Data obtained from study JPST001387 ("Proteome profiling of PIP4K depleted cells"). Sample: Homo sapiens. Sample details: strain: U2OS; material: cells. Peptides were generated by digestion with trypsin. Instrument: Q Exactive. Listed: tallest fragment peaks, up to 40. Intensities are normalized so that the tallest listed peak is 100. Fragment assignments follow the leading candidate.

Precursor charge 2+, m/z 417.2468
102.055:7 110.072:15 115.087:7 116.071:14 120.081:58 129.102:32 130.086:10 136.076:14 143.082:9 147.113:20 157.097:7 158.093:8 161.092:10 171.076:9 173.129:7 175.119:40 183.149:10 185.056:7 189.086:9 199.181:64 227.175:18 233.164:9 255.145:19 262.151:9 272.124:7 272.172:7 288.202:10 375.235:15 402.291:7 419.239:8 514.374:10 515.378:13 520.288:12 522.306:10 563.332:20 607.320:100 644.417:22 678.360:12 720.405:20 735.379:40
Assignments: y1 +R at 175.119 | y2 +P at 272.172 | y3 +F at 419.239 | y4 +T at 520.288 | y5 +S at 607.320 | y6 +L at 720.405 | b2 +LL at 227.175 | y1-NH3 at 158.093 | y2-NH3 at 255.145 | a2 at 199.181 | internal-ST-CO at 161.092 | internal-ST-H2O at 171.076 | internal-ST at 189.086 | F immonium at 120.081
Peptide: LLSTFPR
ID confidence: 99%
Molecular formula: C39H64N10O10
Calculated monoisotopic mass: 832.4807 Da
Precursor error: -2.0 ppm
Share of listed intensity explained: 52%
Backbone bonds with an ion: 6 of 6
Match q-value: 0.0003
Species: Homo sapiens
Precursor neutral mass: 832.479 Da